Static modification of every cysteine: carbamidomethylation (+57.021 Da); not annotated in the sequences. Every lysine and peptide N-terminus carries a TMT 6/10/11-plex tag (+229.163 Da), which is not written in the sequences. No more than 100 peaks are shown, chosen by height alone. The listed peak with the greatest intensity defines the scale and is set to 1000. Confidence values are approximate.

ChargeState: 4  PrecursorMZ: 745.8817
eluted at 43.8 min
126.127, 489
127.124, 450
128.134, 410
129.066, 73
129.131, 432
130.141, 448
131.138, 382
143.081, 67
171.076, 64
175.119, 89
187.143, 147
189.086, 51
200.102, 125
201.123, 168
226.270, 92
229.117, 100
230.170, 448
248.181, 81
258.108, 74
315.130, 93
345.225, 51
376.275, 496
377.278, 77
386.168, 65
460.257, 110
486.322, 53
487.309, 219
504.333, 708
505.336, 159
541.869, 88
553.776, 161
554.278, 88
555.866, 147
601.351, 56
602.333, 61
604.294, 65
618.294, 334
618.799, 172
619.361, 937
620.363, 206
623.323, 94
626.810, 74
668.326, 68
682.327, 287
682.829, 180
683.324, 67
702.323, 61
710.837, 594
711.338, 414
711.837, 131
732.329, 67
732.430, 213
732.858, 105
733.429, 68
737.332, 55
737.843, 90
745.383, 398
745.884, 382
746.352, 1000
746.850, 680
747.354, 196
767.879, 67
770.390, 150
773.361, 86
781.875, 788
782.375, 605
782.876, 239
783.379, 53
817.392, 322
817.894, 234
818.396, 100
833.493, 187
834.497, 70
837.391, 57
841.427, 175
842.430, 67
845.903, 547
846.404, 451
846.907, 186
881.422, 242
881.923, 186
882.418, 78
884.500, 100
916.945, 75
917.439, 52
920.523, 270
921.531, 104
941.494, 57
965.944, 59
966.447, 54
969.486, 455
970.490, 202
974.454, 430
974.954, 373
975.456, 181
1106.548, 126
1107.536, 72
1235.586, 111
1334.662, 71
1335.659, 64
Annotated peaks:
376.275,y1
504.333,y2
619.361,y3
833.493,y5
920.523,y6
460.257,b2
623.323,b3
770.390,b4
841.427,b5
969.486,b6
1106.548,b7
553.776,b7^2
1235.586,b8
618.294,b8^2
682.327,b9^2
710.837,b10^2
781.875,b12^2
817.392,b13^2
845.903,b14^2
881.422,b15^2
916.945,b16^2
974.454,b17^2
486.322,y2-18
487.309,y2-17
601.351,y3-18
602.333,y3-17
702.323,b10-17^2
737.843,b11-17^2
773.361,b12-17^2
837.391,b14-17^2
965.944,b17-17^2
941.494,a6
745.884,parent^4
129.066,int GA
143.081,int AA
171.076,int ST-18
189.086,int ST
200.102,int AQ
201.123,int IS
229.117,int DI
258.108,int EQ
315.130,int EQG
386.168,int EQGA
230.170,cleaved tag
126.127,tag reporter
127.124,tag reporter
128.134,tag reporter
129.131,tag reporter
130.141,tag reporter
131.138,tag reporter
377.278,y1+i
505.336,y2+i
554.278,b7^2+i
618.799,b8^2+i
620.363,y3+i
682.829,b9^2+i
683.324,b9^2+2i
711.338,b10^2+i
711.837,b10^2+2i
782.375,b12^2+i
782.876,b12^2+2i
783.379,b12^2+3i
817.894,b13^2+i
818.396,b13^2+2i
834.497,y5+i
842.430,b5+i
846.404,b14^2+i
846.907,b14^2+2i
881.923,b15^2+i
882.418,b15^2+2i
917.439,b16^2+i
921.531,y6+i
966.447,b17-17^2+i
970.490,b6+i
974.954,b17^2+i
975.456,b17^2+2i
Possible identities:
  TEYFAQHEQGAAAGAADISTLDQK | high, 99%
Mods: only the fixed ones
Calculated monoisotopic mass: 2979.4980 Da
Explained intensity: 81%
Bonds covered: 20 of 23
Order taken from the database: T1-E2, T20-L21

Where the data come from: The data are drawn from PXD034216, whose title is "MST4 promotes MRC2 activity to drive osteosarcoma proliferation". Sample from Homo sapiens. The protein sample was treated with trypsin for digestion. For these measurements the instrument was Orbitrap Fusion and fragmentation was done by HCD.